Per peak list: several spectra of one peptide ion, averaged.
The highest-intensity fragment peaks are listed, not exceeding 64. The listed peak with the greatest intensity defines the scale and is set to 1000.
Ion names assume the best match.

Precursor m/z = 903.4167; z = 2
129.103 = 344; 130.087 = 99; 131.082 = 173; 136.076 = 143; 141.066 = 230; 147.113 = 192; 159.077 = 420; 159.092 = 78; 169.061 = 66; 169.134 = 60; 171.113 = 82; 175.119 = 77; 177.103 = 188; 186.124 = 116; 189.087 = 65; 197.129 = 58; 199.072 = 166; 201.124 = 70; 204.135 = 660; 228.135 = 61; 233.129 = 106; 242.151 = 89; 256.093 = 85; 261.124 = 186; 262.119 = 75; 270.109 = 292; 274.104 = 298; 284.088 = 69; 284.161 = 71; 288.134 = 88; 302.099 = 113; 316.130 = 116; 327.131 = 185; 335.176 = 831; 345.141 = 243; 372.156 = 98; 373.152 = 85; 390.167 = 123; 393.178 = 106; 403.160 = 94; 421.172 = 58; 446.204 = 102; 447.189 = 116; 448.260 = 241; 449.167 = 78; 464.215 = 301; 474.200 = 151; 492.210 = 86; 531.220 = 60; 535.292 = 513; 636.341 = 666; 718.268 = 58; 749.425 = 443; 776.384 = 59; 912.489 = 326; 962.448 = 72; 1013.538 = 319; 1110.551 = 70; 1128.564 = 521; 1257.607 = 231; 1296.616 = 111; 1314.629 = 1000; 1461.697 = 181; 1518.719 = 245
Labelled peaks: {"147.113": "y_1", "204.135": "y_2", "335.176": "y_3", "448.260": "y_4", "535.292": "y_5", "636.341": "y_6", "749.425": "y_7", "912.489": "y_8", "1013.538": "y_9", "1128.564": "y_10", "1257.607": "y_11", "1314.629": "y_12", "1461.697": "y_13", "1518.719": "y_14", "159.077": "b_2", "345.141": "b_4", "492.210": "b_5", "129.103": "y_1-H2O", "130.087": "y_1-NH3", "186.124": "y_2-H2O", "1110.551": "y_10-H2O", "1296.616": "y_12-H2O", "141.066": "b_2-H2O", "270.109": "b_3-H2O", "327.131": "b_4-H2O", "474.200": "b_5-H2O", "531.220": "b_6-H2O", "131.082": "a_2", "464.215": "a_5", "189.087": "int. TS", "201.124": "int. SI", "256.093": "int. SEG-H2O", "262.119": "int. GFG", "274.104": "int. SEG", "284.088": "int. GED-H2O", "302.099": "int. GED", "421.172": "int. SEGF", "449.167": "int. FGED", "136.076": "Imm-Y"}
Peptide call: ASEGFGEDTYLTSIMGK (confidence 0.99)
Modified residues: none; Calculated monoisotopic mass: 1804.8189 Da; Cleavages seen: 15 of 16

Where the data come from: Sample origin: Escherichia coli. Fragmentation used: HCD.